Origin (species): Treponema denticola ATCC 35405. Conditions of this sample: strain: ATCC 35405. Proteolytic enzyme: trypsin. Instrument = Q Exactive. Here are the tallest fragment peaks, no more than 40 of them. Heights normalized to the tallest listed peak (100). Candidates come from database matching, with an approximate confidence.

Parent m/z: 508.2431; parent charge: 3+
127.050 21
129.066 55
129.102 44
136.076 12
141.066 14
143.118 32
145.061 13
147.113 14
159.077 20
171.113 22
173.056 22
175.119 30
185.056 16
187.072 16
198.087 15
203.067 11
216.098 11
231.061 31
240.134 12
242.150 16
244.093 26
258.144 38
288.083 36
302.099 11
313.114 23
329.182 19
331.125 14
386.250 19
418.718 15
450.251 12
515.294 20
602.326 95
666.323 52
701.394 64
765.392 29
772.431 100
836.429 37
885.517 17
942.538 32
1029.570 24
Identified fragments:
175.119 y1+
450.251 y3+
666.323 y5+
765.392 y6+
836.429 y7+
418.718 y7++
129.066 b2+
244.093 b3+
386.250 y3-CH4SO+
515.294 y4-CH4SO+
602.326 y5-CH4SO+
701.394 y6-CH4SO+
772.431 y7-CH4SO+
885.517 y8-CH4SO+
942.538 y9-CH4SO+
1029.570 y10-CH4SO+
216.098 a3+
240.134 SGL-H2O internal
242.150 GLA internal
258.144 SGL internal
288.083 GDD internal
302.099 DDA internal
329.182 ASGL internal
331.125 DASG internal
Shortlist: {"AGDDASGLAVSEKM[+15.9949]R": "confident, 99%"}
Modifications: oxidation on M14
Formula: C60H103N19O25S
Precursor error: -1.2 ppm
Explained intensity: 71%
Bonds covered: 7 of 14
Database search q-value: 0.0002
Observed mass: 1521.707 Da